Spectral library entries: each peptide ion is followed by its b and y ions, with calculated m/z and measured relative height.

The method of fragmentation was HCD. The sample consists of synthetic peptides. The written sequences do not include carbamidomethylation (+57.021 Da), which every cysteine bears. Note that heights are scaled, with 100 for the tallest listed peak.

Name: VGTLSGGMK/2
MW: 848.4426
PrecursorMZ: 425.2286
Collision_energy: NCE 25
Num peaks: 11
147.11 6 y1
157.10 23 b2
258.14 12 b3
278.15 2 y2
335.17 2 y3
347.18 7 y7^2
392.20 10 y4
479.23 52 y5
592.31 31 y6
693.36 44 y7
750.38 100 y8

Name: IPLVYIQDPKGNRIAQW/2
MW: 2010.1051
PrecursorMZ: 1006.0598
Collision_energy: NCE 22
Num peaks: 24
211.14 6 b2
324.23 5 b3
333.16 3 y2
423.30 14 b4
586.36 16 b5
656.84 3 y11^2
699.44 16 b6
713.38 5 y12^2
747.92 3 b13^2
794.92 12 y13^2
804.47 7 b14^2
827.50 11 b7
839.99 9 b15^2
844.44 24 y7
900.99 6 y15^2
904.01 40 b16^2
942.53 84 b8
949.52 28 y16^2
1069.59 100 y9
1167.68 5 b10
1184.62 13 y10
1312.68 16 y11
1425.76 9 y12
1588.82 9 y13

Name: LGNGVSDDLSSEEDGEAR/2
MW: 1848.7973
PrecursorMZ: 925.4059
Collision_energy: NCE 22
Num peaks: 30
175.12 5 y1
246.16 13 y2
285.16 8 b3
342.18 8 b4
432.22 16 y4
441.25 18 b5
528.28 3 b6
547.25 9 y5
643.30 9 b7
676.29 13 y6
758.33 12 b8
783.33 5 y15^2
805.33 12 y7
840.35 19 y16^2
868.86 16 y17^2
871.42 16 b9
892.36 29 y8
958.45 9 b10
979.40 59 y9
1045.48 2 b11
1092.48 17 y10
1174.52 2 b12
1207.51 18 y11
1303.56 2 b13
1322.53 20 y12
1409.57 100 y13
1418.59 9 b14
1508.63 9 y14
1565.66 7 y15
1604.66 4 b16

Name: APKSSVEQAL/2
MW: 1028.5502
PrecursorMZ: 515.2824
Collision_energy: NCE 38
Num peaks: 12
132.10 100 y1
169.10 20 b2
203.14 61 y2
297.19 19 b3
350.19 21 b7^2
384.22 19 b4
414.22 9 b8^2
471.26 15 b5
570.32 73 b6
699.37 84 b7
827.43 44 b8
898.46 15 b9

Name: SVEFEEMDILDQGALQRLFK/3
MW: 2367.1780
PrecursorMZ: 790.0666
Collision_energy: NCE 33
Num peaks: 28
147.11 17 y1
187.11 100 b2
294.18 12 y2
316.15 49 b3
407.27 3 y3
463.22 6 b4
466.79 3 y8^2
530.82 26 y9^2
563.37 9 y4
588.33 32 y10^2
592.26 2 b5
644.87 24 y11^2
691.42 13 y5
701.41 20 y12^2
758.93 25 y13^2
804.51 13 y6
824.45 31 y14^2
875.55 6 y7
888.97 27 y15^2
932.57 51 y8
953.49 20 y16^2
1027.02 26 y17^2
1060.63 74 y9
1091.55 22 y18^2
1175.65 74 y10
1288.74 36 y11
1401.82 7 y12
1516.85 8 y13

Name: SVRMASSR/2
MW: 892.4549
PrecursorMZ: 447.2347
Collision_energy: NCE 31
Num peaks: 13
175.12 90 y1
187.11 37 b2
262.15 7 y2
343.21 25 b3
349.18 18 y3
354.18 22 y6^2
403.72 11 y7^2
420.22 43 y4
474.25 11 b4
545.29 27 b5
551.26 100 y5
632.32 36 b6
719.35 45 b7

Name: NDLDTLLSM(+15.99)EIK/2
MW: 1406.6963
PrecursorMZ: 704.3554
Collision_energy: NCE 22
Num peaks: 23
147.11 21 y1
230.08 59 b2
260.20 7 y2
343.16 53 b3
389.24 5 y3
425.24 2 y7^2
458.19 31 b4
536.27 14 y4
559.24 21 b5
589.82 9 y10^2
623.31 81 y5
647.33 3 y11^2
672.32 24 b6
736.39 86 y6
785.40 17 b7
849.48 38 y7
872.44 5 b8
950.52 50 y8
1019.47 2 b9
1065.55 100 y9
1148.51 7 b10
1178.63 36 y10
1261.60 10 b11

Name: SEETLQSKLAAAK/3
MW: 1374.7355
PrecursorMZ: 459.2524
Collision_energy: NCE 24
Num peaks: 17
147.11 3 y1
217.08 31 b2
218.15 2 y2
289.19 2 y3
344.72 2 y7^2
346.12 3 b3
360.22 2 y4
408.75 4 y8^2
465.29 10 y9^2
473.31 3 y5
515.82 26 y10^2
580.34 100 y11^2
601.40 1 y6
644.86 11 y12^2
688.44 6 y7
816.49 4 y8
929.58 2 y9

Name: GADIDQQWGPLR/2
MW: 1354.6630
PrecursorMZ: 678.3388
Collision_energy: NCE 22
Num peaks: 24
129.07 4 b2
175.12 14 y1
244.09 36 b3
288.20 2 y2
357.18 24 b4
385.26 37 y3
442.28 94 y4
442.74 2 y7^2
472.20 19 b5
500.25 4 y8^2
556.80 20 y9^2
600.26 16 b6
614.31 21 y10^2
628.36 73 y5
649.83 4 y11^2
728.32 26 b7
756.42 37 y6
884.47 33 y7
914.40 33 b8
971.42 17 b9
999.50 100 y8
1112.58 9 y9
1181.56 9 b11
1227.61 5 y10